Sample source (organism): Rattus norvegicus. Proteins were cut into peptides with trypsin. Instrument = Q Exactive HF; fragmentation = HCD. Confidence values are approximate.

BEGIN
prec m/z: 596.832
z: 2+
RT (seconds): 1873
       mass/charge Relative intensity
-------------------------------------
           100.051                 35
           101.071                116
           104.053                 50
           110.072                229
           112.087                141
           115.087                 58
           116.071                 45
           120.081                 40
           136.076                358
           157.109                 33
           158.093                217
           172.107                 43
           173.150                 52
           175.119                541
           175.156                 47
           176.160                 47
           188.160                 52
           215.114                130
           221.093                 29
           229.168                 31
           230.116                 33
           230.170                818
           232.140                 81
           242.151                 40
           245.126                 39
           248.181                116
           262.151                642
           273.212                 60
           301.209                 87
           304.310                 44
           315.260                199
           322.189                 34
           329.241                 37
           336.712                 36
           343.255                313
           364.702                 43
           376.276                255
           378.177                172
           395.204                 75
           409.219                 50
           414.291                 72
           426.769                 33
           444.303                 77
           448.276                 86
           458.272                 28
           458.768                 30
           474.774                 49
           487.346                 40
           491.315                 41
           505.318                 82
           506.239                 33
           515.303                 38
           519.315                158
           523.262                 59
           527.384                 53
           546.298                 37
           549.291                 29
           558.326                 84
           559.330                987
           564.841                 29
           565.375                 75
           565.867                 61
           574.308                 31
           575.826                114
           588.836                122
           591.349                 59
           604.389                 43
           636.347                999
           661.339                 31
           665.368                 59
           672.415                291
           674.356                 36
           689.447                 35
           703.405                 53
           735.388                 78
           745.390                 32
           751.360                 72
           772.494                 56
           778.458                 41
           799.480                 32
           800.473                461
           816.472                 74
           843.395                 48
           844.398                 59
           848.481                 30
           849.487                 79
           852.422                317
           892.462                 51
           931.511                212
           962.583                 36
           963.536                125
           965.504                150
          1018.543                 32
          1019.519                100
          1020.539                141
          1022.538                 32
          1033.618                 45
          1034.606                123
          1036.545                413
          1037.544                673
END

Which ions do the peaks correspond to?
  175.119 y1
  262.151 y2
  674.356 y6
  745.390 y7
  892.462 y8
  301.209 b1
  448.276 b2
  519.315 b3
  703.405 b5
  816.472 b6
  931.511 b7
  1018.543 b8
  157.109 y1-18
  158.093 y1-17
  245.126 y2-17
  273.212 a1
  491.315 a3
  112.087 immonium R-17
  120.081 immonium F
  230.170 cleaved tag

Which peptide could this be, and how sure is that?
- (tmt)-AFAPSLDSR	99%

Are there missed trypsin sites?
No site was missed.